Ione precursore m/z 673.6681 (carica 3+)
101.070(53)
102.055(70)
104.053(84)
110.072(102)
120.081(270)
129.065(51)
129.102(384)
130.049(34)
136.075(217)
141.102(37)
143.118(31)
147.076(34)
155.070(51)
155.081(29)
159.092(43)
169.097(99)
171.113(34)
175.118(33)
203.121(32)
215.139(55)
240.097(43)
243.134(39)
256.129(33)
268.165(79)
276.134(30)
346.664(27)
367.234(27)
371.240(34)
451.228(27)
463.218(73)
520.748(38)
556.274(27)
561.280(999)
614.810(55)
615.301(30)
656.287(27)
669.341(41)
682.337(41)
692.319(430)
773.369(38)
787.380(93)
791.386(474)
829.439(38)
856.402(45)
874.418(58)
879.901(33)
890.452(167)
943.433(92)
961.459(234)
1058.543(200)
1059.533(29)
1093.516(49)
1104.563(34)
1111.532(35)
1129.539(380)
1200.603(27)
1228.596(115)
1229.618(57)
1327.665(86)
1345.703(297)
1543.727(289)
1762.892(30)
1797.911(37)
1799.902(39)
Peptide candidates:
  KEEDATLSSPAVVMPTMGR (prob. 99%)
PTMs: none
Chemical formula: C84H143N23O30S2
Calculated mass: 2017.9813 Da
Bonds covered: 9 of 18
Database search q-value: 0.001
Protein: Methylmalonate-semialdehyde/malonate-semialdehyde dehydrogenase [acylating], mitochondrial (Aldh6a1, Q9EQ20)
Residues: 517-535
Protein's organism: Mus musculus
Order taken from the database: K1-T6, P10-A11, P15-G18
Labelled peaks: 102.055 -> imm E, 104.053 -> imm M, 141.102 -> PA-CO internal, 143.118 -> AV-CO internal, 169.097 -> PA internal, 171.113 -> AV internal, 175.118 -> y1+, 215.139 -> TL internal, 256.129 -> SPA internal, 268.165 -> PAV internal, 346.664 -> y6++, 367.234 -> PAVV internal, 520.748 -> b10-H2O++, 556.274 -> b11-H2O++, 561.280 -> y5+, 614.810 -> b12++, 656.287 -> b6-H2O+, 692.319 -> y6+, 773.369 -> y7-H2O+, 787.380 -> b7+, 791.386 -> y7+, 856.402 -> b8-H2O+, 874.418 -> b8+, 890.452 -> y8+, 943.433 -> b9-H2O+, 961.459 -> b9+, 1058.543 -> y10+, 1111.532 -> b11-H2O+, 1129.539 -> b11+, 1200.603 -> a12+, 1228.596 -> b12+, 1327.665 -> b13+, 1345.703 -> y13+

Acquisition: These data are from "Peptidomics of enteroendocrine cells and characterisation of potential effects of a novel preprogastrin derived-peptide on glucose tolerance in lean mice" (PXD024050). This sample is of Mus musculus origin. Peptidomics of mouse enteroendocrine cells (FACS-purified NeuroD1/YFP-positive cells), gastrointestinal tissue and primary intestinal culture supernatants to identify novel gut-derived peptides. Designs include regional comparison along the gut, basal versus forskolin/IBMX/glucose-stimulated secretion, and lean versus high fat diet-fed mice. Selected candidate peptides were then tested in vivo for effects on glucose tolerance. These peptides were analyzed without prior protease digestion. The mass spectrometer was Q Exactive.